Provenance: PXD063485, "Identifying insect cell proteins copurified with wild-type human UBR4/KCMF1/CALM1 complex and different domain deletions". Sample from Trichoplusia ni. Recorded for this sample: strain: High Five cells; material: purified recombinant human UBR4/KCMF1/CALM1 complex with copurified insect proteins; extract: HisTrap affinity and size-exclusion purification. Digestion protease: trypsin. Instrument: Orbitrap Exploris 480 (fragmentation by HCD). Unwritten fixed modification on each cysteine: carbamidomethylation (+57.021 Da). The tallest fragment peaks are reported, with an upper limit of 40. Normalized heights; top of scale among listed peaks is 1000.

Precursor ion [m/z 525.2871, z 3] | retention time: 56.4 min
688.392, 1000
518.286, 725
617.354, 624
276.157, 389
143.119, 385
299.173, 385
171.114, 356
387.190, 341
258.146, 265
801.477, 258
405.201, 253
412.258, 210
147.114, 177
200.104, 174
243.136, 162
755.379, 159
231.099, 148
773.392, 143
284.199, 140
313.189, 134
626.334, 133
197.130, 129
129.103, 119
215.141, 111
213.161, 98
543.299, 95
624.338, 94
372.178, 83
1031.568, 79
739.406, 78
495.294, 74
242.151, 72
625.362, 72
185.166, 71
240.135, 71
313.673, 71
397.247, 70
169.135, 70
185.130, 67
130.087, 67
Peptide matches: {"VAQLMTEIAVLEEK": "very high, 99%"}
Modified residues: none | Calculated mass: 1572.8433 Da | Explained intensity: 91% | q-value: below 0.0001 | Source protein: Kinesin-like protein KIF20B isoform X1 (LOC113499871, A0A7E5W7P1) | Residues: 572-585 | Organism: Trichoplusia ni
Ion assignments: y1 = 147.11; y2 = 276.16; y3 = 405.20; y4 = 518.29; y5 = 617.35; y6 = 688.39; y7 = 801.48; y9 = 1031.57; b2 = 171.11; b3 = 299.17; b4 = 412.26; b5 = 543.30; b7 = 773.39; y1-H2O = 129.10; y1-NH3 = 130.09; y2-H2O = 258.15; y3-H2O = 387.19; b6-H2O = 626.33; b7-H2O = 755.38; a2 = 143.12; internal IA = 185.13; internal VL-CO = 185.17; internal AQ = 200.10; internal VL = 213.16; internal EI-CO = 215.14; internal TE = 231.10; internal QL = 242.15; internal EI = 243.14; internal IAV = 284.20; internal AQL = 313.19; internal LEE = 372.18